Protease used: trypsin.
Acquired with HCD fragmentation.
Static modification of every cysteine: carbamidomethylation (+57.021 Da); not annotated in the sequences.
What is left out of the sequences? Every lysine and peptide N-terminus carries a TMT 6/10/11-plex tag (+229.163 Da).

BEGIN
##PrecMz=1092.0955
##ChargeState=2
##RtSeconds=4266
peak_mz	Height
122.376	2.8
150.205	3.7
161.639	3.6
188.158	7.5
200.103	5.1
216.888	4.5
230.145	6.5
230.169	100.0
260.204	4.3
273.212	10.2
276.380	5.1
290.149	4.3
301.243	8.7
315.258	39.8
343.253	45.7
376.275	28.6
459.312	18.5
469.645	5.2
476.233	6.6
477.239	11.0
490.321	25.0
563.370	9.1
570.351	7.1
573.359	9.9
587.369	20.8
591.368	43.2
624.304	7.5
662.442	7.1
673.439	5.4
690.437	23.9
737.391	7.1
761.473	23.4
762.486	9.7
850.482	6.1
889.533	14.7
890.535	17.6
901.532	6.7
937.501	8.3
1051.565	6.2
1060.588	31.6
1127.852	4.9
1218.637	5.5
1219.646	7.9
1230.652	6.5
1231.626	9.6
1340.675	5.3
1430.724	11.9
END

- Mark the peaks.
  y1 +K at 376.275, b1 +I at 343.253, b2 +F at 490.321, b3 +T at 591.368, b4 +V at 690.437, b5 +A at 761.473, b6 +Q at 889.533, y2-CH4SO at 459.312, y3-CH4SO at 587.369, y6-CH4SO at 901.532, y9-CH4SO at 1230.652, b3-H2O at 573.359, a1 at 315.258, a3 at 563.370, a4 at 662.442, AQ internal at 200.103, intact tag at 230.169

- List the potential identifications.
  IFTVAQVDDNSIQM(+15.99)K [almost certain, 99%]

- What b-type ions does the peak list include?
  b1, b2, b3, b4, b5 and b6.

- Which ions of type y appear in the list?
  y1.